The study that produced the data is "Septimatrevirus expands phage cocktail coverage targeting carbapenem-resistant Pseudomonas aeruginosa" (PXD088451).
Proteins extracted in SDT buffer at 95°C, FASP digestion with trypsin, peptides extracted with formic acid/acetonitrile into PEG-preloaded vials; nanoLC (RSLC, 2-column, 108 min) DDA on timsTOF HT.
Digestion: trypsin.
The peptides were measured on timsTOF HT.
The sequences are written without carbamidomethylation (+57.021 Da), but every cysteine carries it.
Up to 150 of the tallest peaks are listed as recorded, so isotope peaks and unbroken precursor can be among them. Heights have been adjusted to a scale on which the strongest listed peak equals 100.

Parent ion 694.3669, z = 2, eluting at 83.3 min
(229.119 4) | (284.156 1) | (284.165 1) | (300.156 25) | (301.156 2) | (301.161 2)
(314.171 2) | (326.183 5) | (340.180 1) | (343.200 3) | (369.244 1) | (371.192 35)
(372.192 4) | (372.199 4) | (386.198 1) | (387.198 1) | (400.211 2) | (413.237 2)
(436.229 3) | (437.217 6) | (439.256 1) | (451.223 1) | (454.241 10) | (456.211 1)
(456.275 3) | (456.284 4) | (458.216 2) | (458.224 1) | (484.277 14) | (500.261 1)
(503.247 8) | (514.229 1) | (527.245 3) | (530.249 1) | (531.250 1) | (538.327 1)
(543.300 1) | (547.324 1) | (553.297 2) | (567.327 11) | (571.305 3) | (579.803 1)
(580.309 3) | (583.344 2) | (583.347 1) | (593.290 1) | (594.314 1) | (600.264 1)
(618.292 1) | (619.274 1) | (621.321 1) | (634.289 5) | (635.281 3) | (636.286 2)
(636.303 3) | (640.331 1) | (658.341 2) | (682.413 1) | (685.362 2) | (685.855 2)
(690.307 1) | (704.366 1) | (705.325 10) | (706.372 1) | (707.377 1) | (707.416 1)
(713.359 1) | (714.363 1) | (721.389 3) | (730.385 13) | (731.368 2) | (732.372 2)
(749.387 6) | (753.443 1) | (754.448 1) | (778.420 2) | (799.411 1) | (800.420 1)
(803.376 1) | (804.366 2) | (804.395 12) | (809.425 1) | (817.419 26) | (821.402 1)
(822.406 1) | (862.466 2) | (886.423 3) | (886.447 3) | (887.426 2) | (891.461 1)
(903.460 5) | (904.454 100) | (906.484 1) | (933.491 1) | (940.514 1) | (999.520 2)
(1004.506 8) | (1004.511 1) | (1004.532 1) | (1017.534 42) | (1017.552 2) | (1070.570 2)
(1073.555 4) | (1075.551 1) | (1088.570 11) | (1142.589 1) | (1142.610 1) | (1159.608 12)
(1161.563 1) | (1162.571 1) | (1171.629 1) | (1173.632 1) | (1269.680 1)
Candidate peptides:
1. DIAAISSYIQGLH (confidence 99%)
Modifications: none
Calculated mass: 1386.7143 Da
Intensity explained: 71%
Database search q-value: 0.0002
Precursor neutral mass: 1386.719 Da
What each peak is:
ion	m/z
b(2)+	229.119
b(3)+	300.156
b(3)+ iso1	301.161
y(3)+	326.183
a(4)+	343.200
b(4)+	371.192
b(4)+ iso1	372.192
b(4)+ iso1	372.199
y(7)-H2O++	400.211
y(4)-H2O+	436.229
y(4)-NH3+	437.217
y(4)+	454.241
a(5)+	456.284
b(5)+	484.277
y(9)-H2O++	500.261
b(6)-H2O+	553.297
y(5)+	567.327
b(6)+	571.305
y(11)++	580.309
b(7)-H2O+	640.331
b(7)+	658.341
precursor-H2O++	685.362
precursor-NH3++	685.855
y(6)-NH3+	713.359
y(6)-NH3+ iso1	714.363
y(6)+	730.385
y(7)-H2O+	799.411
y(7)-H2O+ iso1	800.420
y(7)+	817.419
b(8)+	821.402
b(8)+ iso1	822.406
y(8)-H2O+	886.447
y(8)+	904.454
y(9)-H2O+	999.520
y(9)+	1017.534
y(10)-H2O+	1070.570
y(10)+	1088.570
y(11)-NH3+	1142.589
y(11)+	1159.608
Likely interfering peptide: DVVGLVVAMPDGSK [z=2] - b(3)+ 314.171, y(5)+ 503.247, b(6)+ 583.344, y(6)+ 634.289, b(7)+ 682.413, y(7)+ 705.325, y(8)+ 804.395, y(9)+ 903.460